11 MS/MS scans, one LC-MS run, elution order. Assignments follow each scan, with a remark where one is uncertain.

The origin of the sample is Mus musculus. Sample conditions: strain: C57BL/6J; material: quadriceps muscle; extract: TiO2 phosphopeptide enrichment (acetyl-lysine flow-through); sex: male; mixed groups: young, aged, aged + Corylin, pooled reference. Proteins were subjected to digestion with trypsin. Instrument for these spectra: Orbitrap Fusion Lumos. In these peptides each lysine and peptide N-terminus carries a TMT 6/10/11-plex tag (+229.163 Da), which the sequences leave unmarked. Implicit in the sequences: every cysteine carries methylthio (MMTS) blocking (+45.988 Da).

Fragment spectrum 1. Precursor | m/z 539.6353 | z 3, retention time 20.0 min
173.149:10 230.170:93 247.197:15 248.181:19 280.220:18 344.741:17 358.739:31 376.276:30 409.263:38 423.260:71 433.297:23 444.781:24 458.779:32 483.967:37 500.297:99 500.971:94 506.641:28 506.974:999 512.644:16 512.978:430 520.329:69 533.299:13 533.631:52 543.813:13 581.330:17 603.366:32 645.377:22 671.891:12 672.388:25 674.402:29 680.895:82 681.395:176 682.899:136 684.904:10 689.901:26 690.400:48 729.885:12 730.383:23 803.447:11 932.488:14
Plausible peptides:
#1 KEEAT[Phospho]SGK (99%)
Mods: phosphorylation on T5 | Monoisotopic mass: 1615.8791 Da | Precursor neutral mass: 1615.884 Da | Order not fixed by the main ion series: K1-E2
Interpreted peaks: parent-H3PO4 3+ = 506.97, b5-H3PO4 2+ = 500.30, cleaved tag = 230.17, b3 2+ = 423.26, y3 = 520.33, parent-H2O 3+ = 533.63, y4-H3PO4 = 603.37, b4 2+ = 458.78, b2 2+ = 358.74, y1 = 376.28, y5-H3PO4 = 674.40, y2 = 433.30, y7-H3PO4 = 932.49, b6-H3PO4 2+ = 543.81, y6-H3PO4 = 803.45

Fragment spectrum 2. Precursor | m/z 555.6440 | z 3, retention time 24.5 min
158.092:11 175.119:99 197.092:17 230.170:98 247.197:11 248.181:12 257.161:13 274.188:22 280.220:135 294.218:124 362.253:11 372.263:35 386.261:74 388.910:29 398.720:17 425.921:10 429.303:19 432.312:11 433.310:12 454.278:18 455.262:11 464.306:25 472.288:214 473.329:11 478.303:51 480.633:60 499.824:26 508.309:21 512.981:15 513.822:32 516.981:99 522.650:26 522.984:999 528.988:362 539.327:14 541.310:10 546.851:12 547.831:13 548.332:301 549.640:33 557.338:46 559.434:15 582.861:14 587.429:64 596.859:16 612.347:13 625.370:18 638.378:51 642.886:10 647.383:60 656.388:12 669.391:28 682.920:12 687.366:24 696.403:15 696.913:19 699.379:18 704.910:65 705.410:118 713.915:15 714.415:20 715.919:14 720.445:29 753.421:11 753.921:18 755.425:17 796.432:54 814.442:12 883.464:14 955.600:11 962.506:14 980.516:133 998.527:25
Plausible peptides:
#1 KPSPSAS[Phospho]PTVR (99%)
Mods: phosphorylation on S7 | Monoisotopic mass: 1663.9064 Da | Precursor neutral mass: 1663.910 Da | Order not fixed by the main ion series: P2-S3, P4-S5, P8-T9
Interpreted peaks: parent-H3PO4 3+ = 522.98, b7-H3PO4 2+ = 548.33, y4 = 472.29, y10-H3PO4 = 980.52, b1 2+ = 294.22, y1 = 175.12, cleaved tag = 230.17, b3 2+ = 386.26, b1 = 587.43, b9-H3PO4 2+ = 647.38, y8-H3PO4 = 796.43, b5 2+ = 478.30, parent-H2O 3+ = 549.64, b6 2+ = 513.82, b9-H2O 2+ = 687.37, y2 = 274.19, b10-H3PO4 2+ = 696.91, y4-H2O = 454.28, y7-H3PO4 = 699.38, y8-H3PO4 2+ = 398.72, b8-H3PO4 2+ = 596.86, a1 = 559.43, y9-H3PO4 = 883.46, y6-H3PO4 = 612.35, y2-NH3 = 257.16, b5 = 955.60, y4-NH3 = 455.26, y1-NH3 = 158.09, y5-H3PO4 = 541.31

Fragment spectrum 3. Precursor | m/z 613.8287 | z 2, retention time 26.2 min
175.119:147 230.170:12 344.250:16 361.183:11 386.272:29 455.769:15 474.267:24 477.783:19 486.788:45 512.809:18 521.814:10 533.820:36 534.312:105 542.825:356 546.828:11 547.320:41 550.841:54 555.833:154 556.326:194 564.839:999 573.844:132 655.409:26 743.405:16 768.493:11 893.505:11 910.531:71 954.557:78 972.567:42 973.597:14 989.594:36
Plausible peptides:
#1 RVTS[Phospho]IADR (65%)
#2 RVT[Phospho]SIADR (30%)
The doubt is over which residue is modified.
Precursor neutral mass: 1225.643 Da
Interpreted peaks under the best match: parent-H3PO4 2+ = 564.84, y1 = 175.12, b7-H3PO4 = 954.56, b1 = 386.27, b4-H3PO4 = 655.41, y4 = 474.27, b7-H3PO4 2+ = 477.78, y7-H3PO4 = 743.41, cleaved tag = 230.17, b5-H3PO4 = 768.49, y3 = 361.18

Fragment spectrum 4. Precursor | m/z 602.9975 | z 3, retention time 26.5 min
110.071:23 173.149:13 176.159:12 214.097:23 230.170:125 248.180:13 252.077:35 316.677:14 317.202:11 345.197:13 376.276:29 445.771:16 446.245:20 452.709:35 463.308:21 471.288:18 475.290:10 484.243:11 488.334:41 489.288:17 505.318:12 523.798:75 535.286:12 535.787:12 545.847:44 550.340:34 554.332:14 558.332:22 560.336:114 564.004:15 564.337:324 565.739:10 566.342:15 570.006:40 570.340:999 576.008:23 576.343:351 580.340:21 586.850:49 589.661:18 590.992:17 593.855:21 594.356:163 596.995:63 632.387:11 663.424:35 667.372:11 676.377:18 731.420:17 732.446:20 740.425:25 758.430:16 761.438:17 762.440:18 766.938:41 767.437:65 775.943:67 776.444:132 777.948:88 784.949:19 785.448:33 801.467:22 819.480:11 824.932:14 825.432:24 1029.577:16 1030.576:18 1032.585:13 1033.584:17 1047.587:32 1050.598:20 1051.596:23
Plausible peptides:
#1 SESKSS[Phospho]ISSK (95%)
Mods: phosphorylation on S6 | Monoisotopic mass: 1805.9744 Da | Precursor neutral mass: 1805.971 Da | Order not fixed by the main ion series: S3-K4
Interpreted peaks: parent-H3PO4 3+ = 570.34, cleaved tag = 230.17, b6-H3PO4 2+ = 523.80, parent-H2O 3+ = 597.00, y4 = 663.42, y3 = 550.34, y1 = 376.28, b7-H3PO4 2+ = 580.34, y2 = 463.31, y5-H3PO4 = 732.45, b2 = 446.25, b5 2+ = 489.29, b4 2+ = 445.77, b9-H3PO4 2+ = 667.37, y6-H3PO4 = 819.48, b1 = 317.20, y8-H3PO4 2+ = 632.39

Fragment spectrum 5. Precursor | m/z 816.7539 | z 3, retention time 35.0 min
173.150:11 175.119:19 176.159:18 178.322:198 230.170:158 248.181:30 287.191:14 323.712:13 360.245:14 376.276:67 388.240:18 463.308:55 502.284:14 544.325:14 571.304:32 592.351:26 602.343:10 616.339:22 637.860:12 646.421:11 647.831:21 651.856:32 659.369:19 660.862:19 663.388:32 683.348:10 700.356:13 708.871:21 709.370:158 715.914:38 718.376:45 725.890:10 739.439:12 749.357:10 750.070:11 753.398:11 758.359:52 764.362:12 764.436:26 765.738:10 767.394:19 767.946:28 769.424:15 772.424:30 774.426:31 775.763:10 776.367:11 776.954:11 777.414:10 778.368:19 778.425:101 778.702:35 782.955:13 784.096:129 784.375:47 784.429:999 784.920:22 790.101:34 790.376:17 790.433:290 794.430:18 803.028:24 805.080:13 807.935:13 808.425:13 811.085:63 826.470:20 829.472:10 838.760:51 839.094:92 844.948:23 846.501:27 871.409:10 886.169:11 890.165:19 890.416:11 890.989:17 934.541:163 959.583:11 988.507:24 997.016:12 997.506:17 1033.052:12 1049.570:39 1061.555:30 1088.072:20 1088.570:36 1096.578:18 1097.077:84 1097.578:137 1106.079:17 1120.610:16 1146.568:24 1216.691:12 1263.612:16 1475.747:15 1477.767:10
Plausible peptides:
#1 GTGGS[Phospho]ESSKANGLTAESK (50%)
#2 GTGGSES[Phospho]SKANGLTAESK (20%)
#3 GTGGSESS[Phospho]KANGLTAESK (15%)
The doubt is over which residue is modified.
Precursor neutral mass: 2447.240 Da
Interpreted peaks under the best match: y7 = 934.54, cleaved tag = 230.17, parent-H3PO4 3+ = 784.10, y1 = 376.28, parent-NH3 3+ = 811.09, y2 = 463.31, y4 = 663.39, b10-H3PO4 2+ = 651.86, b5-H3PO4 = 571.30, y5 = 764.44, y3 = 592.35, b9-H3PO4 2+ = 616.34, b2 = 388.24, a2 = 360.25, b4 = 502.28, b1 = 287.19, b11-NH3 2+ = 749.36

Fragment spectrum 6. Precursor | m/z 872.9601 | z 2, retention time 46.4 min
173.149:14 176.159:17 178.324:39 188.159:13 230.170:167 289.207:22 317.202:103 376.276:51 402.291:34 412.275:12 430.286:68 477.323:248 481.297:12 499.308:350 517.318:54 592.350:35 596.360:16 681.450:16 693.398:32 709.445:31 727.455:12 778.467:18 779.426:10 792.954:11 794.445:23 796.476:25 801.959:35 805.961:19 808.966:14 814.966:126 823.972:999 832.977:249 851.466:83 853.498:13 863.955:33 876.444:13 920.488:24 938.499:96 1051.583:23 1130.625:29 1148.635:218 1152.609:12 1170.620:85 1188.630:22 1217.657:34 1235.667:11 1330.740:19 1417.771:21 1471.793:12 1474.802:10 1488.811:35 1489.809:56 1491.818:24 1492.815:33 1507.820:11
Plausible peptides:
#1 SLS[Phospho]PLSGTTDTK (99%)
Mods: phosphorylation on S3 | Monoisotopic mass: 1743.9061 Da | Precursor neutral mass: 1743.906 Da | Order not fixed by the main ion series: none
Interpreted peaks: parent-H3PO4 2+ = 823.97, b3-H3PO4 = 499.31, y2 = 477.32, y9 = 1148.64, cleaved tag = 230.17, b1 = 317.20, y7 = 938.50, b10-H3PO4 = 1170.62, y6 = 851.47, b2 = 430.29, y1 = 376.28, y3 = 592.35, a2 = 402.29, y10-H3PO4 = 1217.66, parent-H2O 2+ = 863.96, y4 = 693.40, b5-H3PO4 = 709.45, y9-H2O = 1130.63, b6-H3PO4 = 796.48, y7-H2O = 920.49, y5 = 794.45, y8 = 1051.58, a1 = 289.21, y11-H3PO4 = 1330.74, b4-H3PO4 = 596.36, b6-H2O = 876.44, b7-H3PO4 = 853.50, b2-H2O = 412.28

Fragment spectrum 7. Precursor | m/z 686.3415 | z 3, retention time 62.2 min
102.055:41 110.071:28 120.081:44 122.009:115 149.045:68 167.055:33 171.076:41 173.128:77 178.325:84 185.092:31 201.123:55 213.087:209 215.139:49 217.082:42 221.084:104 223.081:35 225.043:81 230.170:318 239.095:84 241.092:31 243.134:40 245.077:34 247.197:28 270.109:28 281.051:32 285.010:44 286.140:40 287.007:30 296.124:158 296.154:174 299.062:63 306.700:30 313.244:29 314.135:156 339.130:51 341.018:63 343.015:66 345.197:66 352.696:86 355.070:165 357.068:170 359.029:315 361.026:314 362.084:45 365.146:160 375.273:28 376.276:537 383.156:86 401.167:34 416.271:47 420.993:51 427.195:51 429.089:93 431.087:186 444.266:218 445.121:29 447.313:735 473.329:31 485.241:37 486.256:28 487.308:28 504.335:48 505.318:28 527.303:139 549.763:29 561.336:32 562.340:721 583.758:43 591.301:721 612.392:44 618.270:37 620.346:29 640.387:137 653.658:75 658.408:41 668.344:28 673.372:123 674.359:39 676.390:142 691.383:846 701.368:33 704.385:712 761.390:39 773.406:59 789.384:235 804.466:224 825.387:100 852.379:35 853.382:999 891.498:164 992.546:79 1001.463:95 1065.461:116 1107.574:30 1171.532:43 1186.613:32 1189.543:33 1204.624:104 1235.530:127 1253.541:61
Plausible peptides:
#1 DVM[Oxidation]ICPDTSLEDAK (99%)
Mods: oxidation on M3 | Monoisotopic mass: 2055.9932 Da | Precursor neutral mass: 2056.003 Da | Order not fixed by the main ion series: none
Interpreted peaks: b5 = 853.38, y4 = 691.38, y2 = 447.31, b3 = 591.30, y3 = 562.34, b4 = 704.39, y1 = 376.28, cleaved tag = 230.17, b5-CH4SO = 789.38, y5 = 804.47, b2 = 444.27, int PD = 213.09, y6 = 891.50, int PDT-H2O = 296.12, int PDT = 314.14, a4 = 676.39, b3-CH4SO = 527.30, b4-CH4SO = 640.39, b9-H2O = 1235.53, y4-H2O = 673.37, b7 = 1065.46, y9 = 1204.62, a5 = 825.39, b7-CH4SO = 1001.46, y7 = 992.55, int SL-CO = 173.13, b1 = 345.20, b9 = 1253.54, int SL = 201.12, int LE-CO = 215.14, a2 = 416.27, int CPD = 362.08, int DT = 217.08, E immonium = 102.06, int LE = 243.13, y4-NH3 = 674.36, int ED = 245.08, int PDTS = 401.17, b9-CH4SO = 1189.54, y9-H2O = 1186.61, int PD-CO = 185.09, y8 = 1107.57

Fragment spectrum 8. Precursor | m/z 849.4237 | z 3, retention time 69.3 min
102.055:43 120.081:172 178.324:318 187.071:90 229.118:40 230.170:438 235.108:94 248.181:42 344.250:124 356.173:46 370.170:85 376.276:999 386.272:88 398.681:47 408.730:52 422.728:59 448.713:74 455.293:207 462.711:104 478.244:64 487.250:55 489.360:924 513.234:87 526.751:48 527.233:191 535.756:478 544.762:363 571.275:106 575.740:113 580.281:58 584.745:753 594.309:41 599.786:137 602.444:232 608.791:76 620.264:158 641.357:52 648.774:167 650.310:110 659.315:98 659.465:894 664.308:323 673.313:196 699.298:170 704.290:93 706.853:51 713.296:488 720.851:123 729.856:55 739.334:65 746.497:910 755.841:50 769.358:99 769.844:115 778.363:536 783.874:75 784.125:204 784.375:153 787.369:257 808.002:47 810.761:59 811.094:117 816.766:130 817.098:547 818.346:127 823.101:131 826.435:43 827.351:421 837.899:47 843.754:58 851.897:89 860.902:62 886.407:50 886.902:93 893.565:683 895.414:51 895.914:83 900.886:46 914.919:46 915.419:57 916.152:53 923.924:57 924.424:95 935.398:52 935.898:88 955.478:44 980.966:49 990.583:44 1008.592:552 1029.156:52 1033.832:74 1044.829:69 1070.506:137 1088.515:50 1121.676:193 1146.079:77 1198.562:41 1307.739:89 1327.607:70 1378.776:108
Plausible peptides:
#1 RS[Phospho]GEGQEDAGELDFSGLLK (99%)
Mods: phosphorylation on S2 | Monoisotopic mass: 2545.2467 Da | Precursor neutral mass: 2545.249 Da | Order not fixed by the main ion series: S2-E4
Interpreted peaks: y1 = 376.28, y2 = 489.36, y5 = 746.50, y4 = 659.47, b8 2+ = 584.75, y6 = 893.57, y7 = 1008.59, b13-H3PO4 2+ = 778.36, b11 2+ = 713.30, b8-H3PO4 2+ = 535.76, cleaved tag = 230.17, b13 2+ = 827.35, b11-H3PO4 2+ = 664.31, y3 = 602.44, b2-H3PO4 = 455.29, y8 = 1121.68, b7 2+ = 527.23, F immonium = 120.08, b10 2+ = 648.77, b9 2+ = 620.26, b10-H3PO4 2+ = 599.79, b8-H3PO4 = 1070.51, parent-H3PO4 3+ = 816.77, b13-H2O 2+ = 818.35, b12-H3PO4 2+ = 720.85, b12 2+ = 769.84, b8-H2O 2+ = 575.74, y11 = 1378.78, b9-H3PO4 2+ = 571.28, b6 2+ = 462.71, b16-H3PO4 2+ isotope = 924.42, int FS = 235.11, b11-H2O 2+ = 704.29, int GE = 187.07, y10 = 1307.74, b14-H3PO4 2+ = 851.90, b15-H2O 2+ isotope = 935.90, b1 = 386.27, b4 2+ = 370.17, b15-H3PO4 2+ isotope = 895.91, b11-H3PO4 = 1327.61, b4 = 739.33, b7-H3PO4 2+ = 478.24, parent-NH3 3+ = 843.75, b16-H3PO4 2+ = 923.92, b4-H3PO4 = 641.36, b15-H2O 2+ = 935.40, b15-H3PO4 2+ = 895.41, b5 2+ = 398.68, b14 2+ = 900.89, b7-H3PO4 = 955.48, y7-H2O = 990.58, E immonium = 102.06, b6-H3PO4 = 826.44, b10-H3PO4 = 1198.56, int LD = 229.12

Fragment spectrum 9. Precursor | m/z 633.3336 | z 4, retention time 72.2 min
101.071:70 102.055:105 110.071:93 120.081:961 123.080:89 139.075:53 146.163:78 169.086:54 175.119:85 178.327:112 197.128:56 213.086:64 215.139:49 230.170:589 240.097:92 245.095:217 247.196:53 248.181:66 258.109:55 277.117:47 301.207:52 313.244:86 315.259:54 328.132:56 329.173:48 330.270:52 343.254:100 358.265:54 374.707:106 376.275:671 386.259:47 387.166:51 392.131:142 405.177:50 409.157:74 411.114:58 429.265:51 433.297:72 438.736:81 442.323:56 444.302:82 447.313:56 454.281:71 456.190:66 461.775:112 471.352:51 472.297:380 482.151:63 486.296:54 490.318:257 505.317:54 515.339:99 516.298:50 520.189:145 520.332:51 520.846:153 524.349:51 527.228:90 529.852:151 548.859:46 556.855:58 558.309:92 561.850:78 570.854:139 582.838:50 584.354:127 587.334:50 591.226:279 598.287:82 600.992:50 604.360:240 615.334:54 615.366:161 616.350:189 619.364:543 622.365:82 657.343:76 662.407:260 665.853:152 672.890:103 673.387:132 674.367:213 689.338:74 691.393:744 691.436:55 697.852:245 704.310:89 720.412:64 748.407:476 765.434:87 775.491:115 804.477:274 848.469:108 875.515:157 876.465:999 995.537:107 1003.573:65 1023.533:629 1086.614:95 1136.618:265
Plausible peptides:
#1 IEFEQFLPM[Oxidation]M[Oxidation]QAISNNK (99%)
Mods: oxidation on M9 and oxidation on M10 | Monoisotopic mass: 2529.3013 Da | Precursor neutral mass: 2529.305 Da | Order not fixed by the main ion series: P8-M10
Interpreted peaks: b5 = 876.47, F immonium = 120.08, y4 = 691.39, y1 = 376.28, b6 = 1023.53, cleaved tag = 230.17, b3 = 619.36, b4 = 748.41, b2 = 472.30, int PM[Oxidation]M[Oxidation]QA = 591.23, y5 = 804.48, b7 = 1136.62, y2 = 490.32, y10 2+ = 697.85, y3 = 604.36, int PM[Oxidation] = 245.10, y4-NH3 = 674.37, y6 = 875.52, y10-CH4SO 2+ = 665.85, int PM[Oxidation]M[Oxidation]Q = 520.19, int PM[Oxidation]M[Oxidation] = 392.13, y4-H2O = 673.39, a5 = 848.47, a6 = 995.54, E immonium = 102.06, b1 = 343.25, y8-CH4SO = 1086.61, int EQ-H2O = 240.10, int PM[Oxidation]M[Oxidation]QAI = 704.31, a2 = 444.30, y10-NH3 2+ = 689.34, Q immonium = 101.07, y7 = 1003.57, a4 = 720.41, int EQ = 258.11, y1-H2O = 358.27, a1 = 315.26, int FEQ-H2O = 387.17, int FEQ = 405.18, y3-NH3 = 587.33, int EF = 277.12

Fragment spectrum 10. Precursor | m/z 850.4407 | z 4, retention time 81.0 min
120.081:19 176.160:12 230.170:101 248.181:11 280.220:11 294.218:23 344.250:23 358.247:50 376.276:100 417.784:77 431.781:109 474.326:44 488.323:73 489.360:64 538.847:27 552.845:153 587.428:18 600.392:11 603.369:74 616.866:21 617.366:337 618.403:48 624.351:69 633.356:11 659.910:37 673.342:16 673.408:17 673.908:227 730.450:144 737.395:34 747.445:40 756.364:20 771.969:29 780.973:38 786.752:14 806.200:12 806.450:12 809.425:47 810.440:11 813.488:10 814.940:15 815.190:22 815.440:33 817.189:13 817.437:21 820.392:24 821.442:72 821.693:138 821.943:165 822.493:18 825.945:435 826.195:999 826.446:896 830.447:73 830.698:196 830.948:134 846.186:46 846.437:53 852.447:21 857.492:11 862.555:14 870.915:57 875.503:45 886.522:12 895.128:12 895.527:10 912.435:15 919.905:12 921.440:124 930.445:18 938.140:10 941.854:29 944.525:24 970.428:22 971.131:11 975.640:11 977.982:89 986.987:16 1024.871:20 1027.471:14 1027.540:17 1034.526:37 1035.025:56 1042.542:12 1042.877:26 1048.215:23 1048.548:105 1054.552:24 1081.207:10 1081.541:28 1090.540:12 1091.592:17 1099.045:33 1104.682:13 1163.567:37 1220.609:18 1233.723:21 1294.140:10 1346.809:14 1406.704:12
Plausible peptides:
#1 KQFLEELLTTQCDRFS[Phospho]QEEIK (99%)
Mods: phosphorylation on S16 | Monoisotopic mass: 3397.7272 Da | Precursor neutral mass: 3397.734 Da | Order not fixed by the main ion series: T10-Q11, C12-D13, F15-S16
Interpreted peaks: parent-H3PO4 4+ isotope = 826.20, parent-H3PO4 4+ 2nd isotope = 826.45, parent-H3PO4 4+ = 825.95, b6 2+ = 617.37, b7 2+ = 673.91, b5 2+ = 552.85, b8 2+ = 730.45, y13-H3PO4 2+ = 921.44, b3 2+ = 431.78, cleaved tag = 230.17, y1 = 376.28, y14-H3PO4 2+ = 977.98, b4 2+ = 488.32, y8-H3PO4 2+ = 624.35, y2 = 489.36, y12-H3PO4 2+ = 870.92, y15-H3PO4 2+ isotope = 1035.03, parent-NH3 4+ isotope = 846.44, b2 2+ = 358.25, y3 = 618.40, parent-NH3 4+ = 846.19, y5 = 875.50, y4 = 747.45, b9 2+ = 780.97, y17-H3PO4 2+ = 1163.57, y15-H3PO4 2+ = 1034.53, b14 3+ = 737.40, y16-H3PO4 2+ = 1099.05, b9-H2O 2+ = 771.97, y6-H3PO4 = 944.53, y11-H3PO4 2+ = 820.39, b1 2+ = 294.22, y13 2+ = 970.43, b6 = 1233.72, y10-H3PO4 2+ = 756.36, F immonium = 120.08, b10-H2O 2+ = 822.49, b1 = 587.43, b13 2+ = 1027.54, y7-H3PO4 = 1091.59, y8 2+ = 673.34, b7 = 1346.81, b3 = 862.56, b5 = 1104.68, b19-H3PO4 2+ = 1406.70, b11-H2O 2+ = 886.52, y12 2+ = 919.91, y5-H2O = 857.49, y3-H2O = 600.39, b4 = 975.64, b11 2+ = 895.53

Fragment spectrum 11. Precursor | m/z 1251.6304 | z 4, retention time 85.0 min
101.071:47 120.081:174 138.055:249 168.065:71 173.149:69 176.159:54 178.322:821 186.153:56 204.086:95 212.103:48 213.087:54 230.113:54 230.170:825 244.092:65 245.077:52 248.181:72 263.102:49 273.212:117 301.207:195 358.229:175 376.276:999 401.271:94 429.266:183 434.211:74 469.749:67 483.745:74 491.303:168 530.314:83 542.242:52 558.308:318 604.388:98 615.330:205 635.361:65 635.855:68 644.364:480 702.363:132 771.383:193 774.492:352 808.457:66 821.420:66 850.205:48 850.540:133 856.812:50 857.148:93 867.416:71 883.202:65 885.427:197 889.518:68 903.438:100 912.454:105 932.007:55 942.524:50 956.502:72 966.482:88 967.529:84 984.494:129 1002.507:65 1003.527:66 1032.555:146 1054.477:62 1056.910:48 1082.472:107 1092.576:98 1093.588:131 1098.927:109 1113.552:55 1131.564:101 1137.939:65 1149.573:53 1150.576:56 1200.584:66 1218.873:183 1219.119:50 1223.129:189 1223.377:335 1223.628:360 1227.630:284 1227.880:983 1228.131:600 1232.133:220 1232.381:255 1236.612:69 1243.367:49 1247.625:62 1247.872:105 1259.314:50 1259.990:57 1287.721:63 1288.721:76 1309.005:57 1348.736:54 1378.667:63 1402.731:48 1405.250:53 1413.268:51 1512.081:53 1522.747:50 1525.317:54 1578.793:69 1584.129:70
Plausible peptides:
#1 AGAEGSS[Phospho]NVFSMFDQTQIQEFKEAFTVIDQNRDGIIDK (50%)
#2 AGAEGSSNVFSMFDQT[Phospho]QIQEFKEAFTVIDQNRDGIIDK (30%)
#3 AGAEGSSNVFS[Phospho]MFDQTQIQEFKEAFTVIDQNRDGIIDK (15%)
The doubt is over which residue is modified.
Precursor neutral mass: 5002.492 Da
Interpreted peaks under the best match: y1 = 376.28, cleaved tag = 230.17, y9 2+ = 644.36, y5 = 774.49, b4 = 558.31, b5 = 615.33, b8-H3PO4 = 885.43, b1 = 301.21, b7-H3PO4 = 771.38, b3 = 429.27, b2 = 358.23, F immonium = 120.08, y2 = 491.30, b6 = 702.36, b9-H3PO4 = 984.49, a1 = 273.21, y24 3+ = 1098.93, b9 = 1082.47, b10-H3PO4 = 1131.56, y3 = 604.39, a3 = 401.27, y15 2+ = 967.53, a4 = 530.31, y9 isotope = 1288.72, y6 = 889.52, y9-NH3 2+ = 635.86, y9-H2O 2+ = 635.36, y9 = 1287.72, a9 = 1054.48, y14 2+ = 932.01, y19 2+ = 1348.74, Q immonium = 101.07